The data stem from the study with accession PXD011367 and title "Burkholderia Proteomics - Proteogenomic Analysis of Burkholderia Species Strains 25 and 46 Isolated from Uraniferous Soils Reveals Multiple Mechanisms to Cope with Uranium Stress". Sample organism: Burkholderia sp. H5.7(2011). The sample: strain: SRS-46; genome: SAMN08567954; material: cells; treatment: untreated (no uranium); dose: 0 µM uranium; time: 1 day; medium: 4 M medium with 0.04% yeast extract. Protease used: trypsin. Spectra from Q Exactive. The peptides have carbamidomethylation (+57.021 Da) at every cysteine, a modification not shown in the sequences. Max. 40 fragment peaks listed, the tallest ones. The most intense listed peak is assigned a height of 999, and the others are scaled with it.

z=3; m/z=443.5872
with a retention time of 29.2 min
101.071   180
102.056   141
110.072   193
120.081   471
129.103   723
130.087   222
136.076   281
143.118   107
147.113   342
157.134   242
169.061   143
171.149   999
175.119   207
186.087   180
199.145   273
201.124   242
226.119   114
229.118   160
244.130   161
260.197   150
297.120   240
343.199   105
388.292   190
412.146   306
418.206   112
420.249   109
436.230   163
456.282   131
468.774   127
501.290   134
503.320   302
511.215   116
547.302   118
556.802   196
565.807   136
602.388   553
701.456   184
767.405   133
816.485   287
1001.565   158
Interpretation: VVEGQDVVDKIK
Estimated probability: 99%
Alternatives: none found
PTMs: none
Molecular formula: C58H101N15O20
Monoisotopic mass: 1327.7347 Da
Precursor mass error: +3.8 ppm
Explained intensity: 66%
Cleavages seen: 9 of 11
Precursor neutral mass: 1327.740 Da
Residues the ladder does not order: G4-Q5
Identified fragments: 101.071 [immonium Q] | 102.056 [immonium E] | 129.103 [y(1)-H2O] | 130.087 [y(1)-NH3] | 147.113 [y(1)] | 171.149 [a(2)] | 186.087 [int. GQ] | 199.145 [b(2)] | 201.124 [int. VE-CO] | 229.118 [int. VE] | 244.130 [int. DK] | 260.197 [y(2)] | 343.199 [int. VDK] | 388.292 [y(3)] | 456.282 [int. VDKI] | 501.290 [y(9) 2+] | 503.320 [y(4)] | 556.802 [y(10)-H2O 2+] | 565.807 [y(10) 2+] | 602.388 [y(5)] | 701.456 [y(6)] | 816.485 [y(7)] | 1001.565 [y(9)]